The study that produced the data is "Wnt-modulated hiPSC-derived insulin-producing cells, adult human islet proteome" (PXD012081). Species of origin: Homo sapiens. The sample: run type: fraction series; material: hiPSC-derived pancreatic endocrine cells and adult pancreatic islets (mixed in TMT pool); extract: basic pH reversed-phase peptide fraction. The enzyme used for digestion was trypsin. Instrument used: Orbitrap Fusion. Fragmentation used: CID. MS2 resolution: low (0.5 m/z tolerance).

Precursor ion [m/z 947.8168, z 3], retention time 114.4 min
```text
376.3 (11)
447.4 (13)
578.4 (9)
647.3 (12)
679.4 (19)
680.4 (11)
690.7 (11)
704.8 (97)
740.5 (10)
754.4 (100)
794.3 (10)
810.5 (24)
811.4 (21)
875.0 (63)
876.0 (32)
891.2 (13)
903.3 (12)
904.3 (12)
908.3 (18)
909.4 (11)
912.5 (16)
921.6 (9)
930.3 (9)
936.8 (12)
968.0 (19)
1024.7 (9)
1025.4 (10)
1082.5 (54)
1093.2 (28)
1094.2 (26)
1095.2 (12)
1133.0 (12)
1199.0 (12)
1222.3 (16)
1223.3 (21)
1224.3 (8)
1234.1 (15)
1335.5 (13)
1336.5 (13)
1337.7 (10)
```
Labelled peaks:
376.3,y1
447.4,y2
578.4,y3
679.4,y4
794.3,y5
908.3,y6
1093.2,y8
1222.3,y9
1335.5,y10
704.8,b9(2+)
810.5,b11(2+)
875.0,b12(2+)
903.3,b13(2+)
1024.7,b15(2+)
1082.5,b16(2+)
1133.0,b17(2+)
680.4,y4 M+1
909.4,y6 M+1
1336.5,y10 M+1
Suggested sequence: [TMT6plex]-ERETEELYQVIEGQNDTMAK[TMT6plex] 0.99
Modifications: a TMT 6/10/11-plex tag on the N-terminus and a TMT 6/10/11-plex tag on K20
Formula: C115[13C]8H199N29[15N]2O43S
Calculated monoisotopic mass: 2840.4268 Da
Mass error: +0.6 ppm
Explained intensity: 53%
Cleavages seen: 11 of 19
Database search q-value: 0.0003
From protein: Myomegalin (PDE4DIP, Q5VU43)
Precursor neutral mass: 2840.429 Da
Residues whose order the peaks leave open: E1-Q9